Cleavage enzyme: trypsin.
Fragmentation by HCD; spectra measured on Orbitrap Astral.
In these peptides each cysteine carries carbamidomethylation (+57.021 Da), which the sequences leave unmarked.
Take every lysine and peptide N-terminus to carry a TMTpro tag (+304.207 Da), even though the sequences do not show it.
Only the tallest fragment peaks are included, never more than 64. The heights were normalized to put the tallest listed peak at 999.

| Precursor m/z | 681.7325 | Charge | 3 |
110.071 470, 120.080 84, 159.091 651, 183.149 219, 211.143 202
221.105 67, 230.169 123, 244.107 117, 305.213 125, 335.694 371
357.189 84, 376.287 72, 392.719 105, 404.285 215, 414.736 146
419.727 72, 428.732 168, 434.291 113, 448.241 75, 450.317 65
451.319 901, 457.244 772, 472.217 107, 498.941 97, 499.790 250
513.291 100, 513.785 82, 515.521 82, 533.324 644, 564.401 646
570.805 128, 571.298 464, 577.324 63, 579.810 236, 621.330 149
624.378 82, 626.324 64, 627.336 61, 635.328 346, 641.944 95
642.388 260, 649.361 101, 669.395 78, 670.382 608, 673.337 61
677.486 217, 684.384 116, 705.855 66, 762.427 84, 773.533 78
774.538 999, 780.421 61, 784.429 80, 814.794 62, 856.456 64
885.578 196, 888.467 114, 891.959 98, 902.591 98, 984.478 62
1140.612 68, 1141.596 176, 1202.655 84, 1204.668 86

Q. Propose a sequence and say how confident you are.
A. VEHWGLDQPLLK 99%

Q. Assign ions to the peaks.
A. 774.54 = y4, 451.32 = y1, 457.24 = b5++, 159.09 = immonium W, 564.40 = y2, 533.32 = b2, 670.38 = b3, 110.07 = immonium H, 571.30 = b7++, 335.69 = b3++, 635.33 = b8++, 642.39 = a3, 183.15 = internal-PL-CO, 677.49 = y3, 404.29 = b1, 211.14 = internal-PL, 885.58 = y5-NH3, 1141.60 = b7, 428.73 = b4++, 305.21 = cleaved tag, 244.11 = internal-WG, 434.29 = y1-NH3, 472.22 = internal-WGLD, 902.59 = y5, 357.19 = internal-WGL, 513.79 = b6++, 448.24 = b5-H2O++, 419.73 = b4-H2O++, 376.29 = a1, 626.32 = b8-H2O++, 856.46 = b4